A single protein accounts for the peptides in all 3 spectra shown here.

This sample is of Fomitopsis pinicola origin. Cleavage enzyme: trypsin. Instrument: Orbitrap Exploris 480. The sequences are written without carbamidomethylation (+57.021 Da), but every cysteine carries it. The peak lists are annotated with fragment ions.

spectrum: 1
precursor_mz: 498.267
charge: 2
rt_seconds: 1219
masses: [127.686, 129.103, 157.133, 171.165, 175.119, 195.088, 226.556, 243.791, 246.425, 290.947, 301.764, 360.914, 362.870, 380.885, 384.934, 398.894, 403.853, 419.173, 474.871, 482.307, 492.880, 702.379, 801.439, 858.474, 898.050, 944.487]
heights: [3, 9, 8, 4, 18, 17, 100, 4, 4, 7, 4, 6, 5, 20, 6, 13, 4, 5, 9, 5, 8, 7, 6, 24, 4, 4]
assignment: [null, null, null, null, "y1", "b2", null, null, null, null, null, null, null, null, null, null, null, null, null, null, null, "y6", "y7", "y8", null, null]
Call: HGVGEVLER - secure

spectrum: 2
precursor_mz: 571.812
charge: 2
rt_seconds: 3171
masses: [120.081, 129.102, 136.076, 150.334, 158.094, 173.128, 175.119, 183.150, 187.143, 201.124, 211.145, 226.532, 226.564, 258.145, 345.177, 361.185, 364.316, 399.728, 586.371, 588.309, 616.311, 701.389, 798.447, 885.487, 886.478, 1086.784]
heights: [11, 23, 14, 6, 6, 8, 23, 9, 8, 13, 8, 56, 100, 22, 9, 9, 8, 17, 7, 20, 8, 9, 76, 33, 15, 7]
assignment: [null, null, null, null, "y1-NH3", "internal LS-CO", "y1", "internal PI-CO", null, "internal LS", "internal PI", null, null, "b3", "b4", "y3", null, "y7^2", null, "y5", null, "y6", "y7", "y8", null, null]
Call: SGLSPINLADR - secure

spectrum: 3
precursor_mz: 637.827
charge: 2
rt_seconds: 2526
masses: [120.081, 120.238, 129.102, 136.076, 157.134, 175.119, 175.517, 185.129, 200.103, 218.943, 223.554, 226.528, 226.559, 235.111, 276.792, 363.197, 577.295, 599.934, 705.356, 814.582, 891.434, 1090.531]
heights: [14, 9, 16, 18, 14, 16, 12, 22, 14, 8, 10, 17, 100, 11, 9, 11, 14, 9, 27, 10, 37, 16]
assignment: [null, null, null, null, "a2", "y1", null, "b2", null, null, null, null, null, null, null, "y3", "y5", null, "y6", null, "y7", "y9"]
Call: LAAQWQVDTSR - secure

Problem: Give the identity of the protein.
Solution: DUF4243 domain-containing protein (FOMPIDRAFT_1112187, S8EM28, Fomitopsis schrenkii).

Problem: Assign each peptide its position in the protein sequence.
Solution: SGLSPINLADR (77-87), HGVGEVLER (128-136), LAAQWQVDTSR (270-280).

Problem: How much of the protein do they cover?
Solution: 31 of 498 residues, which is 6%.